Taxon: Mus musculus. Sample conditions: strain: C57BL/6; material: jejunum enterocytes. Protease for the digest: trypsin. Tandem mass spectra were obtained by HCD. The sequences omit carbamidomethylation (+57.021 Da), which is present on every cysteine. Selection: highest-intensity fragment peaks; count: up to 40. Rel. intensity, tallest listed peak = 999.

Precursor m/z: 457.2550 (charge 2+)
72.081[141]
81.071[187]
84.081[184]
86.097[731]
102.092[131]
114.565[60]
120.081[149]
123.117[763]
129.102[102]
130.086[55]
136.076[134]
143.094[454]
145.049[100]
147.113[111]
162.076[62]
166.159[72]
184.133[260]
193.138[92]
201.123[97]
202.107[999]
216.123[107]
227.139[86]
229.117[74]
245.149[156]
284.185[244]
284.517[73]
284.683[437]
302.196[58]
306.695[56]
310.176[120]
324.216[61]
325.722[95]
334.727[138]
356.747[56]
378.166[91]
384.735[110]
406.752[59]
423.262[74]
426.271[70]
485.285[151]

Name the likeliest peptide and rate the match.
IDYVLYK
How sure: 98%

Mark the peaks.
72.081	immonium V
84.081	immonium K-NH3
86.097	immonium L/I
129.102	y1-H2O
130.086	y1-NH3
136.076	immonium Y
147.113	y1
201.123	a2
229.117	b2
310.176	y2
378.166	internal DYV
423.262	y3

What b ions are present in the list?
b2.

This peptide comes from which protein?
Sphingomyelin phosphodiesterase 2 (Smpd2, O70572), residues 237 to 243.

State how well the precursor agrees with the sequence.
That is an error of -0.2 ppm, since the calculated m/z is 457.2551.

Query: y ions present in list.
y1, y2 and y3.